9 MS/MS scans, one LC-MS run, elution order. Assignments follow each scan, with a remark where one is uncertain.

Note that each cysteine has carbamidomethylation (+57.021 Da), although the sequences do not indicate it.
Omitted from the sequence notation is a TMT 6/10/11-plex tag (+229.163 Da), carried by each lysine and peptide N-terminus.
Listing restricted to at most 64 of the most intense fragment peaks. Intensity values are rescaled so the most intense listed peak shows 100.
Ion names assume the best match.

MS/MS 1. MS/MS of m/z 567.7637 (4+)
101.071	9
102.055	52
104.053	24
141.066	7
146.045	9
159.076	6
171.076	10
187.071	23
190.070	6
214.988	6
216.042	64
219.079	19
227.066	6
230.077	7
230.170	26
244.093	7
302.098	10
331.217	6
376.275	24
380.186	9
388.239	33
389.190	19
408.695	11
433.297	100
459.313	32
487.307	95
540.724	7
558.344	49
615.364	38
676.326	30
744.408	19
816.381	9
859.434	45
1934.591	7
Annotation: 376.28 -> y1, 433.30 -> y2, 676.33 -> y3, 389.19 -> y4(2+), 331.22 -> b1, 388.24 -> b2, 487.31 -> b3, 558.34 -> b4, 615.36 -> b5, 744.41 -> b6, 859.43 -> b7, 380.19 -> y4-18(2+), 816.38 -> y5-18, 408.70 -> y5-18(2+), 459.31 -> a3, 141.07 -> int(GT-18), 159.08 -> int(GT), 187.07 -> int(GE), 230.08 -> int(DN), 244.09 -> int(QD), 302.10 -> int(GED), 101.07 -> Imm-Q, 102.06 -> Imm-E, 104.05 -> Imm-M, 216.04 -> Imm-Y(ph), 230.17 -> cleaved tag
Sequences that fit:
* TGVAGEDMQDNSGTY[+79.9663]GK, probability 99%

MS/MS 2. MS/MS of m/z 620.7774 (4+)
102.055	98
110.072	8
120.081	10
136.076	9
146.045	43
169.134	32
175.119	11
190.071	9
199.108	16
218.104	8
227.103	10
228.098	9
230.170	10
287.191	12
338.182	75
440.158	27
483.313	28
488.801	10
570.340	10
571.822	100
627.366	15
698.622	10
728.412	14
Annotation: 175.12 -> y1, 338.18 -> y2, 287.19 -> b1, 483.31 -> b3, 570.34 -> b4, 627.37 -> b5, 728.41 -> b6, 218.10 -> y3-18(2+), 440.16 -> int(PVY[+79.9663]), 102.06 -> Imm-E, 136.08 -> Imm-Y, 230.17 -> cleaved tag
Sequences that fit:
* GPVSGTEPEPVY[+79.9663]SM[+15.9949]EAADYR, probability 75%
* GPVSGTEPEPVYS[+79.9663]M[+15.9949]EAADYR, probability 10%

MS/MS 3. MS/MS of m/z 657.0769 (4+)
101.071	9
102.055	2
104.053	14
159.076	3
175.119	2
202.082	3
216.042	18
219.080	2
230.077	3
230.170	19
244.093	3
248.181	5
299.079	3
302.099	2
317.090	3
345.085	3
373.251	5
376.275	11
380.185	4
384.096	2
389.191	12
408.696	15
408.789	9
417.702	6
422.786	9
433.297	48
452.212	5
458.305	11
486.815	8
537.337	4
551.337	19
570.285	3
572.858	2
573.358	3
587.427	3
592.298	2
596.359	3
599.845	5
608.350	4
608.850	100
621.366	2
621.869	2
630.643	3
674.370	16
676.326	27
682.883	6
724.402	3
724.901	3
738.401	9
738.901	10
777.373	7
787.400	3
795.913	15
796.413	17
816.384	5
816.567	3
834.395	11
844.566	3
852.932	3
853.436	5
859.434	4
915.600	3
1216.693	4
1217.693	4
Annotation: 376.28 -> y1, 433.30 -> y2, 676.33 -> y3, 777.37 -> y4, 389.19 -> y4(2+), 834.40 -> y5, 417.70 -> y5(2+), 587.43 -> b1, 373.25 -> b3(2+), 844.57 -> b4, 422.79 -> b4(2+), 915.60 -> b5, 458.31 -> b5(2+), 486.82 -> b6(2+), 551.34 -> b7(2+), 1216.69 -> b8, 608.85 -> b8(2+), 674.37 -> b9(2+), 738.40 -> b10(2+), 795.91 -> b11(2+), 852.93 -> b12(2+), 380.19 -> y4-18(2+), 816.38 -> y5-18, 408.70 -> y5-18(2+), 452.21 -> y6-18(2+), 599.85 -> b8-18(2+), 787.40 -> b11-17(2+), 816.57 -> a4, 159.08 -> int(TG), 202.08 -> int(NS), 230.08 -> int(DN), 244.09 -> int(QD), 302.10 -> int(GED), 317.09 -> int(TY[+79.9663]-28), 345.09 -> int(TY[+79.9663]), 101.07 -> Imm-Q, 102.06 -> Imm-E, 104.05 -> Imm-M, 216.04 -> Imm-Y(ph), 230.17 -> cleaved tag, 738.90 -> b10(2+) M+1, 796.41 -> b11(2+) M+1, 853.44 -> b12(2+) M+1, 1217.69 -> b8 M+1
Sequences that fit:
* KTGVAGEDMQDNSGTY[+79.9663]GK, probability 98%

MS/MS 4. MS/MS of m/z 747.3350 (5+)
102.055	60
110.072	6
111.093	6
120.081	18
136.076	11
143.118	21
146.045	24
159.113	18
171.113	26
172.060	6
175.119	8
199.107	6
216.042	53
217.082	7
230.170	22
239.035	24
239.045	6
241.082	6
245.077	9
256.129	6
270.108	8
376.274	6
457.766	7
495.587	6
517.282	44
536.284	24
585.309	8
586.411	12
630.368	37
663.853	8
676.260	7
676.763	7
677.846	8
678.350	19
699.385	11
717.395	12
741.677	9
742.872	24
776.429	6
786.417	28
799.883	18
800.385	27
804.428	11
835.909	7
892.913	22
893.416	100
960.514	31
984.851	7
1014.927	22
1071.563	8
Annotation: 175.12 -> y1, 517.28 -> b3, 630.37 -> b4, 717.40 -> b5, 804.43 -> b6, 960.51 -> b8, 676.26 -> y9-18(2+), 984.85 -> y14-18(2+), 699.39 -> b5-18, 786.42 -> b6-18, 776.43 -> a6, 102.06 -> Imm-E, 136.08 -> Imm-Y, 216.04 -> Imm-Y(ph), 230.17 -> cleaved tag, 676.76 -> y9-18(2+) M+1
Sequences that fit:
* EGTLSSVGLSSVLGTEEEDEDEEYEY[+79.9663]MNRR, probability 30%
* EGTLSSVGLSSVLGTEEEDEDEEY[+79.9663]EYMNRR, probability 25%
* another sequence or form, probability 45%

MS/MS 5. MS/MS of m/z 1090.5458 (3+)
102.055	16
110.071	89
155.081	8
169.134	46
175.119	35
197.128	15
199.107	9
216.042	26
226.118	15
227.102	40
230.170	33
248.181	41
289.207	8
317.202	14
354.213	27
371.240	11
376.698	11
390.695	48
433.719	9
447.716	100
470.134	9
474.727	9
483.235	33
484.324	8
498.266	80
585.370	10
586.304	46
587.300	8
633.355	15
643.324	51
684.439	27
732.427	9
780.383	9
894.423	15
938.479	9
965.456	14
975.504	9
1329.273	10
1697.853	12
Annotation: 175.12 -> y1, 371.24 -> y3, 484.32 -> y4, 585.37 -> y5, 684.44 -> y6, 317.20 -> b1, 586.30 -> b4, 643.32 -> b5, 780.38 -> b6, 390.70 -> b6(2+), 894.42 -> b7, 447.72 -> b7(2+), 965.46 -> b8, 483.24 -> b8(2+), 354.21 -> y3-17, 474.73 -> b8-17(2+), 289.21 -> a1, 155.08 -> int(PG), 169.13 -> int(PV-28), 197.13 -> int(PV), 199.11 -> int(PE-28), 227.10 -> int(PE), 102.06 -> Imm-E, 110.07 -> Imm-H, 216.04 -> Imm-Y(ph), 230.17 -> cleaved tag
Sequences that fit:
* SPGDGHNAPVEGPEGEY[+79.9663]VELLEVTLPVR, probability 90%

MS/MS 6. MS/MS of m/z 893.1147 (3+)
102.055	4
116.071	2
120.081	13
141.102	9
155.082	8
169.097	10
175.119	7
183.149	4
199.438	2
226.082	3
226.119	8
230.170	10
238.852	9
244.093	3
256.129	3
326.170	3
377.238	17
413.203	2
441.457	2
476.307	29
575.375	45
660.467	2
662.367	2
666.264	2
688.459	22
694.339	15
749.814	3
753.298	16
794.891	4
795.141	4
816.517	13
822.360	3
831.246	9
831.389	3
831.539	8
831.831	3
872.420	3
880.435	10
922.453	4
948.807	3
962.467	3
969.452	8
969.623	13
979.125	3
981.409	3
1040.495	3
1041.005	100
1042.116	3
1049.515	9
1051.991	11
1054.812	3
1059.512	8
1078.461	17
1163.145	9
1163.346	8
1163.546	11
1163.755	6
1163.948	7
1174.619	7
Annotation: 175.12 -> y1, 666.26 -> y4, 753.30 -> y5, 981.41 -> y7, 1078.46 -> y8, 377.24 -> b1, 476.31 -> b2, 575.38 -> b3, 688.46 -> b4, 816.52 -> b5, 1174.62 -> b8, 660.47 -> a4, 226.12 -> int(GPA), 256.13 -> int(PAS), 326.17 -> int(PLD), 413.20 -> int(SPLD), 102.06 -> Imm-E, 120.08 -> Imm-F, 230.17 -> cleaved tag
Sequences that fit:
* FVVIQNEDLGPASPLDSTFY[+79.9663]R, probability 99%

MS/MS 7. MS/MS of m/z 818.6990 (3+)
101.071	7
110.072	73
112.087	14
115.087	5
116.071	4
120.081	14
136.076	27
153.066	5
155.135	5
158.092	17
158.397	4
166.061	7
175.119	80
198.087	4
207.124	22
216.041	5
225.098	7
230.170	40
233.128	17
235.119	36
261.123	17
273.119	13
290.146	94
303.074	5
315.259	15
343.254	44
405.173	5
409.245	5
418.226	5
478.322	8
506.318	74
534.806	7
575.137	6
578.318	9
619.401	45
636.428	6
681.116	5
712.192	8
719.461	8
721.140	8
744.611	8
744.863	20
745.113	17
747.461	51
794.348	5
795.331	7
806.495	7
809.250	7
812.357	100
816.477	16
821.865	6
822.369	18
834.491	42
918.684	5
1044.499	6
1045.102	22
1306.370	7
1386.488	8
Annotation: 175.12 -> y1, 290.15 -> y2, 405.17 -> y3, 812.36 -> y6, 1386.49 -> y10, 343.25 -> b1, 506.32 -> b2, 619.40 -> b3, 747.46 -> b4, 834.49 -> b5, 534.81 -> b7(2+), 578.32 -> b8(2+), 821.87 -> b11(2+), 158.09 -> y1-17, 273.12 -> y2-17, 794.35 -> y6-18, 795.33 -> y6-17, 816.48 -> b5-18, 315.26 -> a1, 478.32 -> a2, 719.46 -> a4, 806.50 -> a5, 207.12 -> int(PH-28), 225.10 -> int(HS), 233.13 -> int(PY-28), 235.12 -> int(PH), 261.12 -> int(PY), 575.14 -> int(SY[+79.9663]ED), 809.25 -> int(PHSY[+79.9663]ED), 101.07 -> Imm-Q, 110.07 -> Imm-H, 112.09 -> Imm-R-17, 120.08 -> Imm-F, 136.08 -> Imm-Y, 216.04 -> Imm-Y(ph), 230.17 -> cleaved tag
Sequences that fit:
* LYLQSPHSY[+79.9663]EDPYFDDR, probability 98%

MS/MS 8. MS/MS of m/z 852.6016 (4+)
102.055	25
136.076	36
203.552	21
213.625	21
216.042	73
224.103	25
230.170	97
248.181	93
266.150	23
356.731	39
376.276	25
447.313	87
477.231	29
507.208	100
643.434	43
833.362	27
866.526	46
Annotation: 376.28 -> y1, 447.31 -> y2, 643.43 -> y4, 477.23 -> b2, 833.36 -> b6, 356.73 -> y5-98(2+), 866.53 -> y7-98, 102.06 -> Imm-E, 136.08 -> Imm-Y, 216.04 -> Imm-Y(ph), 230.17 -> cleaved tag
Sequences that fit:
* CSPSGDSEGGEY[+79.9663]CSILDCCPGS[+79.9663]PVAK, probability 50%
* CSPSGDS[+79.9663]EGGEYCSILDCCPGS[+79.9663]PVAK, probability 25%
* CSPSGDSEGGEYCS[+79.9663]ILDCCPGS[+79.9663]PVAK, probability 10%

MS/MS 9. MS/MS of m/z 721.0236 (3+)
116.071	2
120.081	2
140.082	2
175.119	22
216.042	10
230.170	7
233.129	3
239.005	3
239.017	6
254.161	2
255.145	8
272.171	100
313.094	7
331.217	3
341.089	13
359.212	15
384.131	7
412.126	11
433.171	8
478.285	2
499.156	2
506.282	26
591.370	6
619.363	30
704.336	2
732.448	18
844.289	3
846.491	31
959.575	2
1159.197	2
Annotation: 175.12 -> y1, 272.17 -> y2, 704.34 -> y6, 359.21 -> b1, 506.28 -> b2, 619.36 -> b3, 732.45 -> b4, 846.49 -> b5, 959.58 -> b6, 254.16 -> y2-18, 255.15 -> y2-17, 331.22 -> a1, 478.29 -> a2, 591.37 -> a3, 313.09 -> int(PY[+79.9663]-28), 341.09 -> int(PY[+79.9663]), 412.13 -> int(PY[+79.9663]A), 433.17 -> int(PYGD), 499.16 -> int(SPY[+79.9663]A), 120.08 -> Imm-F, 216.04 -> Imm-Y(ph), 230.17 -> cleaved tag
Sequences that fit:
* EFILNISPY[+79.9663]APYGDPR, probability 70%
* EFILNIS[+79.9663]PYAPYGDPR, probability 25%

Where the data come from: The sample material stems from Homo sapiens. The study examines tyrosine kinase signaling networks downstream of HER2 inhibition in HER2-positive breast cancer cells, using a HER2-targeting DARPin, to look for a common adaptive response program. Phosphotyrosine peptides were enriched and quantified label-free by LC-MS. Tryptic digestion, phosphotyrosine immunoprecipitation followed by IMAC enrichment; label-free LC-MS/MS on a Q Exactive. Sample conditions: material: epithelial cells; health: HER2-positive breast cancer; extract: phosphotyrosine immunoprecipitation and IMAC phosphopeptide enrichment. Protein digestion was performed with trypsin. Acquisition: HCD on Q Exactive.